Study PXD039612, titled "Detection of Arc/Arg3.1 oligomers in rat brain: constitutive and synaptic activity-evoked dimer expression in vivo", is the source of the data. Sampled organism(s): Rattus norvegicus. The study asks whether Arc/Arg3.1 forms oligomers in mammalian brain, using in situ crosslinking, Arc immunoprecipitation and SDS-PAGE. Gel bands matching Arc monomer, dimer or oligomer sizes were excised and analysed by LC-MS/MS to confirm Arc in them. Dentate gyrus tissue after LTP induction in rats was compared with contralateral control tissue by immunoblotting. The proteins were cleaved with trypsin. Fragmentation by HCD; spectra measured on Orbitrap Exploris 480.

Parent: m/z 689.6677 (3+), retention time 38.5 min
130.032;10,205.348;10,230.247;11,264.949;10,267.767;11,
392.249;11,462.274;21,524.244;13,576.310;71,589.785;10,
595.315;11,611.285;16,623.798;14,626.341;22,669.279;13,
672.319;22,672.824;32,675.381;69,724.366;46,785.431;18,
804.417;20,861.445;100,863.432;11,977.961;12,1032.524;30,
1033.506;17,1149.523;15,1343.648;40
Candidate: LSSGLHEPPGGC[+71.0371]GEVNSLSR
Posterior probability: 0.90
Bonds covered: 10 of 19
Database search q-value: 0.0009
What each peak is: y4 (462.27) | y5 (576.31) | b6 (595.32) | y12²⁺ (623.80) | y13²⁺ (672.32) | y13²⁺+i (672.82) | y6 (675.38) | b7 (724.37) | y7 (804.42) | y8 (861.45) | b11 (1032.52) | y11 (1149.52) | y13 (1343.65)